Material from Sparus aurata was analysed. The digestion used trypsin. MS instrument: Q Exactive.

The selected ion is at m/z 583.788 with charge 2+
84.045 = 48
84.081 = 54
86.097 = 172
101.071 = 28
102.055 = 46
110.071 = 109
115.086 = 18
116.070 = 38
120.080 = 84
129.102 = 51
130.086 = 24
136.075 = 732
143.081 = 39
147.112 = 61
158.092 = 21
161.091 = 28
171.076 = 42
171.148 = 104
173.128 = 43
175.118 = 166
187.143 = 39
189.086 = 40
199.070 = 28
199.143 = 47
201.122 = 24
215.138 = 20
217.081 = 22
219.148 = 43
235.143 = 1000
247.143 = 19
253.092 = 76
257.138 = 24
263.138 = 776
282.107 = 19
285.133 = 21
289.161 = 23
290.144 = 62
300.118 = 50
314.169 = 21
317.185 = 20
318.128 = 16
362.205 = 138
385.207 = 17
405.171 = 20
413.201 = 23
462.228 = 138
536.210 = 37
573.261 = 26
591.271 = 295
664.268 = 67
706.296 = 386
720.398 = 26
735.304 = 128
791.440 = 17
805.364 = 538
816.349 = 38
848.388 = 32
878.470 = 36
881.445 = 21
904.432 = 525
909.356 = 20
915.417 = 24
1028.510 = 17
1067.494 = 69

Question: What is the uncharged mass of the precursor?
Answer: 1165.561 Da = 2 × (m/z − 1.00728).

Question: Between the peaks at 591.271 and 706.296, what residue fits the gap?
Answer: The step is 115.025; aspartate (D) has residue mass 115.027 and matches it.

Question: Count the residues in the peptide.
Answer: 10 residues in total.

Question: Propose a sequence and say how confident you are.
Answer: VYVVDEGTER
Confidence: 99%

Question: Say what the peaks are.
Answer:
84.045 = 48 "immonium E-H2O"
84.081 = 54 "?"
86.097 = 172 "?"
101.071 = 28 "?"
102.055 = 46 "immonium E"
110.071 = 109 "?"
115.086 = 18 "?"
116.070 = 38 "?"
120.080 = 84 "?"
129.102 = 51 "?"
130.086 = 24 "?"
136.075 = 732 "immonium Y"
143.081 = 39 "?"
147.112 = 61 "?"
158.092 = 21 "y1-NH3"
161.091 = 28 "?"
171.076 = 42 "?"
171.148 = 104 "int. VV-CO"
173.128 = 43 "?"
175.118 = 166 "y1"
187.143 = 39 "?"
189.086 = 40 "?"
199.070 = 28 "?"
199.143 = 47 "int. VV"
201.122 = 24 "?"
215.138 = 20 "?"
217.081 = 22 "?"
219.148 = 43 "?"
235.143 = 1000 "a2"
247.143 = 19 "?"
253.092 = 76 "?"
257.138 = 24 "?"
263.138 = 776 "b2"
282.107 = 19 "?"
285.133 = 21 "?"
289.161 = 23 "?"
290.144 = 62 "?"
300.118 = 50 "?"
314.169 = 21 "int. VVD"
317.185 = 20 "?"
318.128 = 16 "?"
362.205 = 138 "b3"
385.207 = 17 "?"
405.171 = 20 "?"
413.201 = 23 "?"
462.228 = 138 "y4"
536.210 = 37 "?"
573.261 = 26 "y5-H2O"
591.271 = 295 "y5"
664.268 = 67 "?"
706.296 = 386 "y6"
720.398 = 26 "?"
735.304 = 128 "?"
791.440 = 17 "?"
805.364 = 538 "y7"
816.349 = 38 "?"
848.388 = 32 "?"
878.470 = 36 "?"
881.445 = 21 "?"
904.432 = 525 "y8"
909.356 = 20 "?"
915.417 = 24 "?"
1028.510 = 17 "?"
1067.494 = 69 "y9"

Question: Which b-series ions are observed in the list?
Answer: b2 and b3.

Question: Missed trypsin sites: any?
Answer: None present.

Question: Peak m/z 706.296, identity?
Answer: Assignment for m/z 706.296: y6, i.e. the last 6 residues (DEGTER), charge 1+.